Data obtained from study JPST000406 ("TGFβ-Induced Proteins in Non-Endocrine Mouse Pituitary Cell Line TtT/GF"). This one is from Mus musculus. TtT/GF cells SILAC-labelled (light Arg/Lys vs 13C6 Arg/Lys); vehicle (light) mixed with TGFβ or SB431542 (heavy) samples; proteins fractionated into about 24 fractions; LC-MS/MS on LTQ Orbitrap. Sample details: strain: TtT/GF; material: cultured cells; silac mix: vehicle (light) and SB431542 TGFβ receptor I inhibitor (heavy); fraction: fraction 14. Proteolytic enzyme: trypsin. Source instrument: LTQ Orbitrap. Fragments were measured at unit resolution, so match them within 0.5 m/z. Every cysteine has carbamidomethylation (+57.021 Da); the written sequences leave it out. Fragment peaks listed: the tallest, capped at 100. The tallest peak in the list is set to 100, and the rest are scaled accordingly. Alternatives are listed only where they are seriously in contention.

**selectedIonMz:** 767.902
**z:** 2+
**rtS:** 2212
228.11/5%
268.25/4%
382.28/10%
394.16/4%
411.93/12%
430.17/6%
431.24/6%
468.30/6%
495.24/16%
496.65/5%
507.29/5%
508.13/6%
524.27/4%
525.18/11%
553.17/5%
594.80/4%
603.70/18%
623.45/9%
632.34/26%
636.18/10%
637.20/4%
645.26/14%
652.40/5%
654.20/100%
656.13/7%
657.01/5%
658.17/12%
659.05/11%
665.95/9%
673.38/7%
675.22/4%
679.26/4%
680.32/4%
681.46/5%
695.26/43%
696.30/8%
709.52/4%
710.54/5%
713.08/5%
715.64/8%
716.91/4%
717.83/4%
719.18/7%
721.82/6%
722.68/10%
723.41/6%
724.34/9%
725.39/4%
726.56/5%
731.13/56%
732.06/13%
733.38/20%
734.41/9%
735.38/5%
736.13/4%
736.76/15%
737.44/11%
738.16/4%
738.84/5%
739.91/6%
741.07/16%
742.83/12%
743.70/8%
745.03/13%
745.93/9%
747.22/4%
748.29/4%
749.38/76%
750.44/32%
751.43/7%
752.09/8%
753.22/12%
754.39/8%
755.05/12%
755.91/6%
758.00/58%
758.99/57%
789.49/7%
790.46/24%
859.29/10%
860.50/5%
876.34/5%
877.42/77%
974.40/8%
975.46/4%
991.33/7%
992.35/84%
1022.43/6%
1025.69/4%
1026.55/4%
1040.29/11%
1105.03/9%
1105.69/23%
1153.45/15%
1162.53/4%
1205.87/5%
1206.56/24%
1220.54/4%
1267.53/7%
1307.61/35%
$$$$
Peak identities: y2 at 268.25, y3 at 382.28, y4 at 495.24, y5 at 632.34, y6 at 733.38, y7 at 790.46, y8 at 877.42, y9 at 992.35, y9(2+) at 496.65, y11 at 1206.56, y11(2+) at 603.70, y12 at 1307.61, y12(2+) at 654.20, b2 at 228.11, b4 at 430.17, b6 at 658.17, b11 at 1153.45, b12 at 1267.53, y9-18 at 974.40, y12-18(2+) at 645.26, b5-18 at 525.18, b10-18 at 1022.43, y6 iso1 at 734.41
Best candidate: NITTIDSGTHLNSR[Label:13C(6)]
Match confidence: 99%
Modified residues: a heavy SILAC label on R14
Calculated monoisotopic mass: 1533.7843 Da
Share of listed intensity explained: 39%
Backbone bonds with an ion: 11 of 13
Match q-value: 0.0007
Species: Mus musculus
Order taken from the database: N1-I2, S13-R14